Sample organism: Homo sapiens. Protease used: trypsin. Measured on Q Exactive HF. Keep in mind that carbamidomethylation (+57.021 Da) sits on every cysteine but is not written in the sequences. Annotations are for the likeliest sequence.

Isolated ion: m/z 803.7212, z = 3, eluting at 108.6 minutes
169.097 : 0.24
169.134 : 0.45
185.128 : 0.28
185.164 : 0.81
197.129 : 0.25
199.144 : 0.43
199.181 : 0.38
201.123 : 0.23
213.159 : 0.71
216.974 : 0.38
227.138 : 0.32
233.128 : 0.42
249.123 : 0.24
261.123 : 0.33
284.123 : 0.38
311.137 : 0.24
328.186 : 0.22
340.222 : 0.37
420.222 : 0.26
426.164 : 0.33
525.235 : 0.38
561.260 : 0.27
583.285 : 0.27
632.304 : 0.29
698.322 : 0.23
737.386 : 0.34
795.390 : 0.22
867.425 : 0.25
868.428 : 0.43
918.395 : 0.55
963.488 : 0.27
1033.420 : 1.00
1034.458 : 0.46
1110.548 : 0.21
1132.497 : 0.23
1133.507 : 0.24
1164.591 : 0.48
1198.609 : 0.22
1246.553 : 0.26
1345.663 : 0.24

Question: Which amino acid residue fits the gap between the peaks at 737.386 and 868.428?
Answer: That is a gap of 131.042, so it matches methionine (M) (residue mass 131.040).

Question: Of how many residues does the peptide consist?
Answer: 20 amino acid residues.

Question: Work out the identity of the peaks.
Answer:
y8 1033.42
a2 185.16
b2 213.16
y7 918.40
b7 868.43
internal VDFY 525.24
b6 737.39
internal DFY 426.16
y4 583.29
y3 420.22
y9 isotope 1133.51
y9 1132.50
y5 698.32
b3 328.19

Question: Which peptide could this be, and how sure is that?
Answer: LVDFYVMPVVNVDGYDYSWK
Conf.: near certain

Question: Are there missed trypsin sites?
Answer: Zero missed sites.

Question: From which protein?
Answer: Carboxypeptidase B2 (CPB2, Q96IY4), residues 214 to 233.

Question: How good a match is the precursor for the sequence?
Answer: Taking 803.7206 as the calculated m/z, the error equals +0.8 ppm.